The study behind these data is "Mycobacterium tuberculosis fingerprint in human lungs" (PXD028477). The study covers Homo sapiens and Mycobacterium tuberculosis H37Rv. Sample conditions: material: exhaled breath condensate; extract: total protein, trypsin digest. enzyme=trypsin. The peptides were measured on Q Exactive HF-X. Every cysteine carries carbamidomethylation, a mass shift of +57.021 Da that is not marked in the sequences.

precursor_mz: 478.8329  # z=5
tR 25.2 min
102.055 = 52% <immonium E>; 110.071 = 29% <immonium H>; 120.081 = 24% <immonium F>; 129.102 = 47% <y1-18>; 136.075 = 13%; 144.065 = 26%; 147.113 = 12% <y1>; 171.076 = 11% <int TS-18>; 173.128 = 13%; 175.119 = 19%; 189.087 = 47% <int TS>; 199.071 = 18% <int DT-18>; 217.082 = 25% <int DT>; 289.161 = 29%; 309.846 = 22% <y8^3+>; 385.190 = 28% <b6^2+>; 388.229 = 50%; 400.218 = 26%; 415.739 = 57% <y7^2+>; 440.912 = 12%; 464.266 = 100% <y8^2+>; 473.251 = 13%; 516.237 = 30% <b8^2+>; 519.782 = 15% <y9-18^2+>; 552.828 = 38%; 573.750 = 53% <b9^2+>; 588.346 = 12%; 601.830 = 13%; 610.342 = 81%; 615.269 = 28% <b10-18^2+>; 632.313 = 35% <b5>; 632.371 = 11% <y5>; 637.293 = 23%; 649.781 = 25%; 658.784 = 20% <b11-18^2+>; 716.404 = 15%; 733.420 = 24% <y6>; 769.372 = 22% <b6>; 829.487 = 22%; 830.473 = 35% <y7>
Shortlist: {"NRDFVHFDDTSEPPTETVRK": 0.90}
Modified residues: none | Elemental formula: C103H156N30O36 | Monoisotopic mass: 2389.1299 Da | Precursor error: -0.7 ppm | Intensity explained: 63% | Bonds covered: 9 of 19 | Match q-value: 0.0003 | Protein match: Alpha-2-macroglobulin (A2M, Q7SIH1) | Location: 716-735 | Residues whose order the peaks leave open: N1-V5, F7-D8, T10-E12, E16-R19